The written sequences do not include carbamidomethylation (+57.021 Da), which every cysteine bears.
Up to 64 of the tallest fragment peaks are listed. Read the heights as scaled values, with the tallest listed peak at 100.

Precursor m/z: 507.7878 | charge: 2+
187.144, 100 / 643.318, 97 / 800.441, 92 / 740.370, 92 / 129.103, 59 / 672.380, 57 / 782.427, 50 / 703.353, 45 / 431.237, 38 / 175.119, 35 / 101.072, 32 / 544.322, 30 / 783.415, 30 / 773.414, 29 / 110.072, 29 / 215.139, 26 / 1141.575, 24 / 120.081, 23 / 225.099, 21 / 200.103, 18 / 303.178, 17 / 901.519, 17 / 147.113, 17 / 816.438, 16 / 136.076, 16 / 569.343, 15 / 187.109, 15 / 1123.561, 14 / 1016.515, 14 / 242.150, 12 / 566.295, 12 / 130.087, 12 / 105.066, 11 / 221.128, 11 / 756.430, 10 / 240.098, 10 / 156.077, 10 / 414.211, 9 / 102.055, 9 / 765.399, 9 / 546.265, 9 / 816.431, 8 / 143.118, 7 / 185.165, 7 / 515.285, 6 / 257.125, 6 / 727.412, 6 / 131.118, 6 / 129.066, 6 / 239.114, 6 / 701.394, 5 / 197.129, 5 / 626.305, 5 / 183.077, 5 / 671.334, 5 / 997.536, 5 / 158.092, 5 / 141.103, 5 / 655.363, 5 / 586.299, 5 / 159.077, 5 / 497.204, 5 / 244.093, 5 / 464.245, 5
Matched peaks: 175.119 is y1, 303.178 is y2, 431.237 is y3, 544.322 is y4, 672.380 is y5, 800.441 is y6, 215.139 is b2, 158.092 is y1-NH3, 414.211 is y3-NH3, 783.415 is y6-NH3, 197.129 is b2-H2O, 187.144 is a2, 101.072 is immonium Q
Assignment: TLQQLQQR (almost certain, 99%)
Modified residues: none | Calculated mass: 1013.5618 Da | Share of listed intensity explained: 36% | Bond coverage: 6 of 7 | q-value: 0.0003 | Organism: Trypanosoma brucei | Measured neutral mass: 1013.561 Da

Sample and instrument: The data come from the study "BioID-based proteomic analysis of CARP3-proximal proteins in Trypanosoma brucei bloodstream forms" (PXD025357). Sample organism: Trypanosoma brucei. Sample details: material: cells; time: bloodstream form. Enzyme: trypsin. Note that the instrument was Q Exactive. Processing: isotope clusters collapsed and converted to charge 1; other peaks left as measured.